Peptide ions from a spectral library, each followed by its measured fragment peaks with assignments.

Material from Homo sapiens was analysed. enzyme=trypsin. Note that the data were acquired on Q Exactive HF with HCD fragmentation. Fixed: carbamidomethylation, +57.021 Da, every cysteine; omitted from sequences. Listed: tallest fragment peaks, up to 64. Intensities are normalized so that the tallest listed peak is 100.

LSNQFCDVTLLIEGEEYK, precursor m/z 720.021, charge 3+
1327.594: 13; 1240.554: 17; 1178.565: 4 b10; 1143.525: 4
1130.563: 11; 1127.475: 82; 1086.556: 4; 1076.490: 4
1047.454: 16 b9-H2O; 1039.593: 4; 1025.506: 4; 987.490: 9
983.500: 4; 980.492: 23 y8; 964.413: 56 b8; 947.425: 4
946.409: 8 b8-H2O; 898.467: 4; 867.407: 47 y7; 866.345: 4
865.355: 12 b7; 835.371: 33; 776.396: 4; 754.322: 40 y6
753.371: 4; 745.361: 4; 736.317: 11 y6-H2O; 709.350: 4
703.369: 26; 695.566: 5; 666.426: 4; 646.307: 10
625.283: 31 y5; 534.268: 9; 443.224: 8 b4; 439.221: 9 y3
421.206: 4 y3-H2O; 419.240: 100; 408.139: 5; 402.215: 4
357.176: 4; 316.112: 12 EGE internal; 314.207: 4 VTL internal; 310.177: 18 y2
298.139: 4 b3-NH3; 296.196: 20 VTL-H2O internal; 293.112: 8; 265.119: 4
249.160: 14; 244.092: 23; 243.134: 12; 227.175: 9
227.066: 4; 216.098: 4; 215.139: 10; 201.123: 22 b2
201.087: 4; 199.180: 11; 197.129: 8; 185.165: 8
183.113: 7 b2-H2O; 175.119: 15; 173.129: 17 a2; 171.113: 4
Reliability: high